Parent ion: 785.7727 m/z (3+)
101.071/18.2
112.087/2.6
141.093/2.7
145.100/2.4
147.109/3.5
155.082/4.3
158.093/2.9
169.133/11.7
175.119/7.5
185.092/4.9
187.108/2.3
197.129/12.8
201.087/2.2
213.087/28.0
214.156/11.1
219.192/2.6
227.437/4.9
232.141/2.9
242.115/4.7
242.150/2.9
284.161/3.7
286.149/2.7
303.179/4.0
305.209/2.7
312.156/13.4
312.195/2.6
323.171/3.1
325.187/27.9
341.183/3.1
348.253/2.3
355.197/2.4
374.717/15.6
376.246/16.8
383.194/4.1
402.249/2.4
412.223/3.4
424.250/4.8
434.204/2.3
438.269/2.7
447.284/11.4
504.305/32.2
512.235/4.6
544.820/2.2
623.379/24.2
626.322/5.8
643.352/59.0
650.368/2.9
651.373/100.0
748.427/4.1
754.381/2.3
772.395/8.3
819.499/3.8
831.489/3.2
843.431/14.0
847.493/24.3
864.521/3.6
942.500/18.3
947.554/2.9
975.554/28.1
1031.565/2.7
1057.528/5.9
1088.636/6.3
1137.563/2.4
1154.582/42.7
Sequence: (+304.21)-AAGFPVQLLPDVAEPGSVAGR (confidence 99%)
Molecular formula: C99[13C]7H171N28[15N]O31
Monoisotopic mass: 2354.2901 Da
Mass error: +2.6 ppm
Explained intensity: 89%
Backbone bonds with an ion: 18 of 20
Taxon: Capra hircus
Measured neutral mass: 2354.296 Da
Residues the ladder does not order: P15-S17
Assigned peaks: b4 (651.373), y7 (643.352), y12 (1154.582), b3 (504.305), b7 (975.554), int. PD (213.087), int. PVQ (325.187), b6 (847.493), a4 (623.379), y10 (942.500), Q immonium (101.071), b1 (376.246), y9 (843.431), int. PDV (312.156), int. PV (197.129), int. PV-CO (169.133), b2 (447.284), int. QL-CO (214.156), y8 (772.395), y1 (175.119), b8 (1088.636), y11 (1057.528), y7-NH3 (626.322), int. PD-CO (185.092), int. PGS (242.115), int. PDVAE (512.235), int. PG (155.082), int. PDVA (383.194), b5 (748.427), y3 (303.179), a6 (819.499), int. PGSV (341.183), y1-NH3 (158.093), y2 (232.141), int. QL (242.150), y3-NH3 (286.149), int. PVQL (438.269), R-NH3 immonium (112.087), y4 (402.249), y12-NH3 (1137.563), y8-H2O (754.381), a1 (348.253), int. SV (187.108), int. AE (201.087)

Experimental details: Sample organism: Capra hircus. Experimental condition: strain: Anhui white goat; material: ovary; itraq mix: prepubertal and pubertal ovaries. Protease: trypsin. Source instrument: Q Exactive HF.